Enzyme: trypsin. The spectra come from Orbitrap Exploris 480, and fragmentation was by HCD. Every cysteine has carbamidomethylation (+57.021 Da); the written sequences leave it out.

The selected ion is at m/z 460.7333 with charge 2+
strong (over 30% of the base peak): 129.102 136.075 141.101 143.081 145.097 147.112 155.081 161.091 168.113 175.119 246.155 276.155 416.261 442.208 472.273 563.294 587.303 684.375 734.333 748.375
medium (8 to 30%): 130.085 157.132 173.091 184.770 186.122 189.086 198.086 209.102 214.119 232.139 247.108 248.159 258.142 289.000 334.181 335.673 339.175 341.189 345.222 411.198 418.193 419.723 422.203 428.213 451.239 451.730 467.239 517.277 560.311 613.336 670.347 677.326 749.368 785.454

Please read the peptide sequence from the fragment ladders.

With m/z 460.7333 and charge 2+, the precursor has a neutral mass of 919.452 Da.

y series, read from the C-terminus, beginning at water plus a proton (19.018):
y1 175.119: +156.101 = R
y2 232.139: +57.020 = G
y3 345.222: +113.083 = L/I
y4 416.261: +71.039 = A
y5 563.294: +147.033 = M(+15.99)
y6 677.326: +114.032 = N
y7 748.375: +71.049 = A
MH+ - last y ion: 172.08 = a gap (could be A + T, in either order)

Reading, N- to C-terminus: <172.08>ANM(ox)ALGR (unresolved stretches are given as masses). Any L could be I.

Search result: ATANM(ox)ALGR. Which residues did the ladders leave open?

AT accounts for the 172.08 gap (calc. 172.085).
Total: 919.455 Da calculated, 919.452 Da from the precursor.

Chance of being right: 99%
Interpreted peaks: 175.119 y1, 232.139 y2, 345.222 y3, 416.261 y4, 563.294 y5, 677.326 y6, 339.175 y6++, 748.375 y7, 173.091 b2, 613.336 y6-CH4SO, 684.375 y7-CH4SO, 155.081 b2-H2O, 145.097 a2, 451.730 parent-H2O++